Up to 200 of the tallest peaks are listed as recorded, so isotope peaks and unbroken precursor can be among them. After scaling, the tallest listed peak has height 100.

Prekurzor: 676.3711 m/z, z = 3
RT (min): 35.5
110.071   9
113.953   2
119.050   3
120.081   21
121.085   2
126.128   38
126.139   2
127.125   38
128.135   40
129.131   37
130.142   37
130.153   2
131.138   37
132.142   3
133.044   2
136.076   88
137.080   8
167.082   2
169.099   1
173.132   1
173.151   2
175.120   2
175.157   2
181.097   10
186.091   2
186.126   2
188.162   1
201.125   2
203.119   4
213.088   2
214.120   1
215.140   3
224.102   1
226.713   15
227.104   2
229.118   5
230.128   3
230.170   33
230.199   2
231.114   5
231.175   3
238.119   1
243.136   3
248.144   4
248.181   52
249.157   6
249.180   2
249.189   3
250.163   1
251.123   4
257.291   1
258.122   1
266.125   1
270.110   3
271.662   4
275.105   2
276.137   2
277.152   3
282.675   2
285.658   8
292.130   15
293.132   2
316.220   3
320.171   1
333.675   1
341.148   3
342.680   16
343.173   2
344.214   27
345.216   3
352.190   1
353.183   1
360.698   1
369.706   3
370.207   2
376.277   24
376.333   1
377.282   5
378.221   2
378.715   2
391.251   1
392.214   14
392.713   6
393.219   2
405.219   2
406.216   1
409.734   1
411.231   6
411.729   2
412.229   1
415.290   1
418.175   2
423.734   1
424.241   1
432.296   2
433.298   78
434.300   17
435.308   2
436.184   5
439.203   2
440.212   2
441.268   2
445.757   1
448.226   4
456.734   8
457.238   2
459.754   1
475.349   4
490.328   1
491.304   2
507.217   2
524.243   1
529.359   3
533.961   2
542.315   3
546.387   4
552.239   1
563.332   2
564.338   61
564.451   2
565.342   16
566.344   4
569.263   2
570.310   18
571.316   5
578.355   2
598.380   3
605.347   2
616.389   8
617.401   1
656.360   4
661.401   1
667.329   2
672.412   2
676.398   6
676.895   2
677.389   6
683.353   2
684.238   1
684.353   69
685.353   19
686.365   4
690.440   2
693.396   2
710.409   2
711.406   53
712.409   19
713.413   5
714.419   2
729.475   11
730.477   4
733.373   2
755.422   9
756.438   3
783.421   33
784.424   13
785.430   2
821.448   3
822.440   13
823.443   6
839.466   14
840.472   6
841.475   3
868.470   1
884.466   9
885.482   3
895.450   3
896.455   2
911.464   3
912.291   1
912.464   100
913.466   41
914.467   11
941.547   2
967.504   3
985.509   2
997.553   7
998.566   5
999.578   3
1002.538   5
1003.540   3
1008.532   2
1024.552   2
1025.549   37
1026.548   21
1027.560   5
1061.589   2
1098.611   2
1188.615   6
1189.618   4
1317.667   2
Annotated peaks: {"120.081": "F immonium", "121.085": "F immonium isotope", "126.128": "reporter ion", "127.125": "reporter ion", "128.135": "reporter ion", "129.131": "reporter ion", "130.142": "reporter ion", "131.138": "reporter ion", "132.142": "reporter ion isotope", "136.076": "Y immonium", "137.080": "Y immonium isotope", "186.126": "int NV-CO", "201.125": "int VE-CO", "214.120": "int NV", "215.140": "int EL-CO", "227.104": "int PE", "229.118": "int VE", "230.170": "tag ion", "231.175": "tag ion isotope", "243.136": "int EL", "248.144": "int QF-CO", "249.157": "int LY-CO", "250.163": "int LY-CO isotope", "276.137": "int QF", "277.152": "int LY", "282.675": "y3++", "292.130": "int YQ", "293.132": "int YQ isotope", "316.220": "a1", "341.148": "int PEN", "344.214": "b1", "345.216": "b1 isotope", "376.277": "y1", "377.282": "y1 isotope", "405.219": "int LYQ", "415.290": "y2-H2O", "424.241": "b2-NH3", "433.298": "y2", "434.300": "y2 isotope", "435.308": "y2 2nd isotope", "439.203": "int YQF", "440.212": "int PENV", "441.268": "b2", "542.315": "a3", "564.338": "y3", "565.342": "y3 isotope", "566.344": "y3 2nd isotope", "569.263": "int PENVE", "570.310": "b3", "571.316": "b3 isotope", "656.360": "a4", "667.329": "b4-NH3", "684.353": "b4", "685.353": "b4 isotope", "686.365": "b4 2nd isotope", "693.396": "y4-H2O", "711.406": "y4", "712.409": "y4 isotope", "713.413": "y4 2nd isotope", "714.419": "y4 3rd isotope", "755.422": "a5", "756.438": "a5 isotope", "783.421": "b5", "784.424": "b5 isotope", "785.430": "b5 2nd isotope", "822.440": "y5-NH3", "823.443": "y5-NH3 isotope", "839.466": "y5", "840.472": "y5 isotope", "841.475": "y5 2nd isotope", "884.466": "a6", "885.482": "a6 isotope", "912.464": "b6", "913.466": "b6 isotope", "914.467": "b6 2nd isotope", "985.509": "y6-NH3", "997.553": "a7", "998.566": "a7 isotope", "999.578": "a7 2nd isotope", "1002.538": "y6", "1003.540": "y6 isotope", "1025.549": "b7", "1026.548": "b7 isotope", "1027.560": "b7 2nd isotope", "1188.615": "b8", "1189.618": "b8 isotope"}
Peptide matches:
#1 [TMT6plex]-NPENVELYQFMGK[TMT6plex] (near certain)
Theoretical neutral mass: 2026.0599 Da
Precursor mass error: +15.5 ppm
Share of listed intensity explained: 78%
Backbone bonds with an ion: 12 of 12
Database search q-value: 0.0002
Neutral mass: 2026.091 Da

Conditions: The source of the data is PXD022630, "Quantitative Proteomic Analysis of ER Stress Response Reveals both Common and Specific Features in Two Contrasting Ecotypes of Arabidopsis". Material from Arabidopsis thaliana was analysed. Experimental condition: material: whole seedlings. Digestion protease: trypsin. MS instrument: Q Exactive | fragmentation: HCD.